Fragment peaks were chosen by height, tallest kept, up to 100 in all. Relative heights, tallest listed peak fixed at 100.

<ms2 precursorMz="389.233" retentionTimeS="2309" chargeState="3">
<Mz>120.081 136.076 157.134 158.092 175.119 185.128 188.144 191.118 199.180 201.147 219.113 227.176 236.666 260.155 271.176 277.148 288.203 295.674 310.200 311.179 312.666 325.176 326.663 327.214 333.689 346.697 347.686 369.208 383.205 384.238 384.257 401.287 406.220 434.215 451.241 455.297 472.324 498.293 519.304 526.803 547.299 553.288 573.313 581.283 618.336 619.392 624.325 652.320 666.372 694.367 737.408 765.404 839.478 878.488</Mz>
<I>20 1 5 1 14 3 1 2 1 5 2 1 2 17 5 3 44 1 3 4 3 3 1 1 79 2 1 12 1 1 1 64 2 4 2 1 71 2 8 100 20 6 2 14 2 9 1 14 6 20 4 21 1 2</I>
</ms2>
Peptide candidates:
1. IGRGYFAILR [secure, 99%]
Modifications: none
Calculated mass: 1164.6768 Da
Explained intensity: 72%
Cleavages seen: 9 of 9
Order not shown by the fragments: none
Peak assignments:
175.119  y1 +R
288.203  y2 +L
401.287  y3 +I
201.147  y3²⁺
472.324  y4 +A
236.666  y4²⁺
619.392  y5 +F
310.200  y5²⁺
839.478  y7 +GY
498.293  y8²⁺ +R
526.803  y9²⁺ +G
327.214  b3 +IGR
384.238  b4 +G
547.299  b5 +Y
694.367  b6 +F
347.686  b6²⁺
765.404  b7 +A
383.205  b7²⁺
878.488  b8 +I
158.092  y1-NH3
271.176  y2-NH3
384.257  y3-NH3
455.297  y4-NH3
519.304  a5
666.372  a6
737.408  a7
157.134  internal-AI-CO
185.128  internal-AI
191.118  internal-FA-CO
199.180  internal-IL-CO
219.113  internal-FA
227.176  internal-IL
434.215  internal-GRGY
120.081  imm. F
136.076  imm. Y

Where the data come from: The sample: run type: standard. The technique used to fragment the peptides was HCD. No biological sample was used; the peptides were synthesised.